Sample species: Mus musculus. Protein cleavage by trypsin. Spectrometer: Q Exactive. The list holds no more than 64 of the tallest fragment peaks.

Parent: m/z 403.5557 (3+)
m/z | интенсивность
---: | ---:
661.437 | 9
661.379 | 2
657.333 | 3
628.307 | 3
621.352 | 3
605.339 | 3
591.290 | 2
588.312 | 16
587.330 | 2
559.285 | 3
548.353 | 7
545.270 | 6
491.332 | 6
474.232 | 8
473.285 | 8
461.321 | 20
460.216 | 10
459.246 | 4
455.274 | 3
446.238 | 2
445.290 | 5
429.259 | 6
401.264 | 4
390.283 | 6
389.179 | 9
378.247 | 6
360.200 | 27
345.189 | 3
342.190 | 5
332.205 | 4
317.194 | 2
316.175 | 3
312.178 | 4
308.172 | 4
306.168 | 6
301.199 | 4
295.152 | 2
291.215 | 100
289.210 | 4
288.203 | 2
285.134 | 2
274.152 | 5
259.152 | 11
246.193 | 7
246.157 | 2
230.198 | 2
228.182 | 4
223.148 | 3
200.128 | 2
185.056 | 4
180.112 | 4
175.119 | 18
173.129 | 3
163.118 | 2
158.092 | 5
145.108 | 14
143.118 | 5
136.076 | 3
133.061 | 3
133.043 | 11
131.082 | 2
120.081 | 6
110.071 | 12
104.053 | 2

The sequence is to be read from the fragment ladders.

Precursor record: m/z 403.5557 | charge 3+ | neutral mass 1207.645 Da.

With water plus a proton (19.018) as the starting point, the y ladder from the C-terminus reads:
y1 291.215: +272.197 = K(+144.10)
y3 461.321: +170.106 = maybe A + V, or G + L/I; order not shown
y4 621.352: +160.031 = C(+57.02)
Last y ion to MH+: 587.30 = a gap that this step does not resolve

b ladder from the N-terminus, baseline proton = 1.007:
b1 259.152: +258.145 = N with the terminal +144.10
b2 360.200: +101.048 = T
b3 473.285: +113.085 = L/I
b4 588.312: +115.027 = D

Together the steps give [iTRAQ4plex]-NTLDC[Carbamidomethyl][170.106]K[iTRAQ4plex], with each open stretch written as its mass. Each L may be isoleucine.

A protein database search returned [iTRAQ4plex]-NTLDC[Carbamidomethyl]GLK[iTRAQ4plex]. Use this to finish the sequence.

GL weighs 170.106, for the gap of 170.106.
Whole peptide: calculated 1207.647 Da, measured 1207.645.

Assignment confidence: 99%
Peaks accounted for: imm(C(cam)) 133.043, cleaved tag 145.108, b1+ 259.152, y1+ 291.215, a2+ 332.205, b2-H2O+ 342.190, b2+ 360.200, a3+ 445.290, b3-H2O+ 455.274, y3+ 461.321, b3+ 473.285, b4+ 588.312, y4+ 621.352